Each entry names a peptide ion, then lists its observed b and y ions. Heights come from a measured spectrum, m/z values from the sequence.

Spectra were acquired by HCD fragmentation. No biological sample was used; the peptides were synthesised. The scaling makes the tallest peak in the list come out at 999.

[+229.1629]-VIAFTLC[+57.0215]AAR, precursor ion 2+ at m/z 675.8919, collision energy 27
175.119(370) = y(1)
246.156(50) = y(2)
317.193(40) = y(3)
329.239(999) = b(1)
442.323(380) = b(2)
477.224(40) = y(4)
513.360(210) = b(3)
590.308(50) = y(5)
660.428(130) = b(4)
691.356(100) = y(6)
761.476(90) = b(5)
838.424(130) = y(7)
874.560(80) = b(6)
909.461(220) = y(8)
1022.545(430) = y(9)
1034.591(50) = b(7)
1105.628(40) = b(8)
1176.665(70) = b(9)

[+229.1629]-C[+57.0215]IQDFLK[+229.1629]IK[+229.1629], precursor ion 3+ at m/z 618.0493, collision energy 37
376.276(440) = y(1)
390.201(310) = b(1)
423.812(130) = y(3)^2
480.355(90) = y(4)^2
489.360(300) = y(2)
503.285(150) = b(2)
553.889(999) = y(5)^2
611.402(90) = y(6)^2
631.344(90) = b(3)
675.431(190) = y(7)^2
682.394(290) = b(7)^2
731.974(250) = y(8)^2
738.936(160) = b(8)^2
746.370(639) = b(4)
846.618(100) = y(3)
893.439(110) = b(5)
959.702(50) = y(4)
1006.523(80) = b(6)
1221.797(60) = y(6)

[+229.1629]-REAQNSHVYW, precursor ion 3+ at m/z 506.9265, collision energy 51
193.639(100) = b(1)^2
205.097(340) = y(1)
258.161(160) = b(2)^2
293.679(120) = b(3)^2
357.708(529) = b(4)^2
368.160(70) = y(2)
386.271(250) = b(1)
414.730(999) = b(5)^2
458.246(270) = b(6)^2
515.314(140) = b(2)
526.775(30) = b(7)^2
586.351(509) = b(3)
714.410(420) = b(4)
828.453(500) = b(5)
915.485(160) = b(6)

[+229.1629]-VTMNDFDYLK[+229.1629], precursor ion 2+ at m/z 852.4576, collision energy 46
329.239(999) = b(1)
376.276(669) = y(1)
430.286(689) = b(2)
489.360(180) = y(2)
561.327(160) = b(3)
652.423(220) = y(3)
675.370(100) = b(4)
767.450(30) = y(4)
790.397(420) = b(5)
914.518(40) = y(5)
937.465(50) = b(6)
1052.492(240) = b(7)

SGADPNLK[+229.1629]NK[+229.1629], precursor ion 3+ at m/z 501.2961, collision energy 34
145.061(120) = b(2)
216.098(100) = b(3)
331.125(100) = b(4)
376.276(40) = y(1)
424.292(190) = y(3)^2
480.834(130) = y(4)^2
490.319(100) = y(2)
537.855(130) = y(5)^2
586.382(999) = y(6)^2
643.895(140) = y(7)^2
679.414(50) = y(8)^2
707.925(10) = y(9)^2

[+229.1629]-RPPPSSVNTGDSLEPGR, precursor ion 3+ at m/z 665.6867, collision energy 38
175.119(210) = y(1)
232.140(30) = y(2)
290.692(30) = b(3)^2
329.193(999) = y(3)
339.218(50) = b(4)^2
382.734(70) = b(5)^2
386.271(300) = b(1)
426.250(250) = b(6)^2
458.236(110) = y(4)
466.228(20) = y(9)^2
475.785(160) = b(7)^2
532.806(290) = b(8)^2
571.320(80) = y(5)
583.330(100) = b(9)^2
611.841(40) = b(10)^2
658.352(470) = y(6)
669.354(360) = b(11)^2
712.870(170) = b(12)^2
756.868(30) = y(15)^2
764.462(20) = b(5)
769.412(40) = b(13)^2
773.379(90) = y(7)
830.400(270) = y(8)
833.934(80) = b(14)^2
851.494(80) = b(6)
910.971(20) = b(16)^2
931.448(140) = y(9)
950.562(40) = b(7)
1045.491(120) = y(10)
1064.605(30) = b(8)

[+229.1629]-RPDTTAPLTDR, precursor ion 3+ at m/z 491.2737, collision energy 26
175.119(400) = y(1)
193.639(30) = b(1)^2
299.679(999) = b(3)^2
301.169(120) = y(5)^2
336.687(10) = y(6)^2
350.203(60) = b(4)^2
391.194(30) = y(3)
400.727(50) = b(5)^2
436.245(180) = b(6)^2
484.772(40) = b(7)^2
504.278(30) = y(4)
541.314(120) = b(8)^2
591.838(50) = b(9)^2
598.351(10) = b(3)
601.330(230) = y(5)
649.351(529) = b(10)^2
672.367(70) = y(6)
773.415(50) = y(7)
871.484(30) = b(6)
874.463(330) = y(8)
1086.543(10) = y(10)

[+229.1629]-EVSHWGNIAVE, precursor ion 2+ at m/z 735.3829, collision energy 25
247.129(20) = y(2)
434.729(20) = b(5)^2
463.240(20) = b(6)^2
520.262(260) = b(7)^2
545.313(10) = b(3)
576.804(549) = b(8)^2
602.314(10) = y(6)
612.322(999) = b(9)^2
661.856(749) = b(10)^2
682.372(90) = b(4)
788.394(20) = y(7)
868.451(30) = b(5)
925.453(10) = y(8)

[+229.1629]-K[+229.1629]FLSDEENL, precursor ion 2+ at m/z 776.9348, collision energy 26
132.102(10) = y(1)
246.145(100) = y(2)
375.187(20) = y(3)
467.810(70) = b(4)^2
525.323(889) = b(5)^2
587.428(80) = b(1)
589.845(300) = b(6)^2
654.366(679) = b(7)^2
711.387(999) = b(8)^2
734.497(30) = b(2)
847.581(40) = b(3)
934.613(20) = b(4)
1049.640(40) = b(5)
1178.682(40) = b(6)
1307.725(70) = b(7)